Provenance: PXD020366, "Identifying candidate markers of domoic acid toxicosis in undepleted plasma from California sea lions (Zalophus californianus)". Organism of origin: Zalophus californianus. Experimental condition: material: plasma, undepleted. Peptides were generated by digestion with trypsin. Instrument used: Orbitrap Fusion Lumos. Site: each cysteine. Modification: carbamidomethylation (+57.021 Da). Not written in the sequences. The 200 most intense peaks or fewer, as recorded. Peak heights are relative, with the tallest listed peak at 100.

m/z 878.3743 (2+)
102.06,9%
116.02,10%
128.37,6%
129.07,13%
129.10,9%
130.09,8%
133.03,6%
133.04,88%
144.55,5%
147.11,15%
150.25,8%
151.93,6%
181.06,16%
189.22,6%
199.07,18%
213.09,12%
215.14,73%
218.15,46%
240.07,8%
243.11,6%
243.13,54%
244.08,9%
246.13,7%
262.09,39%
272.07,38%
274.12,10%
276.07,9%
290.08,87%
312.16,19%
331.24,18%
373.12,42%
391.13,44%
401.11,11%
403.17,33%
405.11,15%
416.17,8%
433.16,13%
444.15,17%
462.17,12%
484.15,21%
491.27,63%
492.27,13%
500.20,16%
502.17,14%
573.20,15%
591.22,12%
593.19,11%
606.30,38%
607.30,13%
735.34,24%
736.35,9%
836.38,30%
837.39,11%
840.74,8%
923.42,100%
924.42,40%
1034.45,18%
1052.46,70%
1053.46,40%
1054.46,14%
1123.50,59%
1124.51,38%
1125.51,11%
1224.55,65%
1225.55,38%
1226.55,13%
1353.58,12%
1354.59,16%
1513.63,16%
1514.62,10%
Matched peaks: y1 +K (147.11); y2 +A (218.15); y3 +I (331.24); y4 +C (491.27); y5 +D (606.30); y6 +E (735.34); y7 +T (836.38); y8 +S (923.42); y9 +E (1052.46); y10 +A (1123.50); y11 +T (1224.55); y12 +E (1353.58); y13 +C (1513.63); b2 +IE (243.13); b3 +C (403.17); y1-H2O (129.10); y1-NH3 (130.09); y9-H2O (1034.45); a2 (215.14); internal CI-CO (246.13); internal EC-CO (262.09); internal EC-H2O (272.07); internal CI (274.12); internal DC (276.07); internal EC (290.08); internal CET-H2O (373.12); internal CET (391.13); internal EDC (405.11); internal CETA (462.17); immonium E (102.06); immonium C(cam) (133.04); y4+i (492.27); y5+i (607.30); y7+i (837.39); y8+i (924.42); y9+i (1053.46); y9+2i (1054.46); y10+i (1124.51); y10+2i (1125.51); y11+i (1225.55); y11+2i (1226.55); y12+i (1354.59); y13+i (1514.62)
Candidates:
1. IECETAESTEDCIAK (0.99)
Molecular formula: C69H114N18O31S2; Calculated monoisotopic mass: 1754.7339 Da; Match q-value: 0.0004; Precursor neutral mass: 1754.734 Da